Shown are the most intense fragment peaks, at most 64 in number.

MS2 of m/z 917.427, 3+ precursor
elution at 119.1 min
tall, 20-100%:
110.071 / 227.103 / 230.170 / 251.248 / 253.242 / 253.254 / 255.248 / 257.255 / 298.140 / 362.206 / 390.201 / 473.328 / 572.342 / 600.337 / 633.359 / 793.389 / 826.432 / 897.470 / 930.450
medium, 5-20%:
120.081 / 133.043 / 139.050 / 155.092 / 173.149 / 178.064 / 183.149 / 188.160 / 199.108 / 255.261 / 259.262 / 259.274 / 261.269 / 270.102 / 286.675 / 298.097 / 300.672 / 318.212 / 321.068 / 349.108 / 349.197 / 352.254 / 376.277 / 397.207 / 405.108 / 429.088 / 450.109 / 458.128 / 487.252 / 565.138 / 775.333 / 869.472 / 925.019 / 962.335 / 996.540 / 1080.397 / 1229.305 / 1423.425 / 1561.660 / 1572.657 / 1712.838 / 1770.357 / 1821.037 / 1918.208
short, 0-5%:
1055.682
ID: (tmt)-C(cam)PLPEAVC(cam)C(cam)EDFIHC(cam)C(cam)PK(tmt)
Reliability: 99%
Calculated mass: 2749.2560 Da | Explained intensity: 63% | Backbone bonds with an ion: 11 of 17 | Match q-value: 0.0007 | Source protein: Granulins domain-containing protein (A0A3Q2D378) | Organism: Cyprinodon variegatus | Measured neutral mass: 2749.259 Da | Cleavage: one end was not made by the enzyme
Fragment matches:
230.170,tag ion
600.337,b3
390.201,b1
473.328,y2
793.389,y4
930.450,y5
897.470,b6
362.206,a1
633.359,y3
572.342,a3
826.432,b5
110.071,Imm-H
298.140,internal-PEA
227.103,internal-PE
133.043,Imm-C(cam)
996.540,b7
376.277,y1
298.097,internal-HC(cam)
565.138,internal-C(cam)C(cam)ED
405.108,internal-C(cam)ED
120.081,Imm-F
397.207,internal-PEAV
199.108,internal-PE-CO
487.252,b2
321.068,internal-C(cam)C(cam)
869.472,a6
458.128,internal-HC(cam)C(cam)
270.102,internal-HC(cam)-CO
450.109,internal-C(cam)C(cam)E

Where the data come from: The sample was sourced from Cyprinodon variegatus. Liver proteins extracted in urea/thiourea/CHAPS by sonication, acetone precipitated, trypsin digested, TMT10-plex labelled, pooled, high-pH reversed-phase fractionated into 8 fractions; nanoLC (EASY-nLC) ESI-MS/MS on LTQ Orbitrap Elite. The sample: run type: fraction series; material: liver; sex: male; TMT mix: 5 ethinyl estradiol 100 ng/L pools and 5 solvent control (DMSO) pools; time: 7 days exposure. The proteins underwent trypsin digestion. These spectra were measured on LTQ Orbitrap Elite.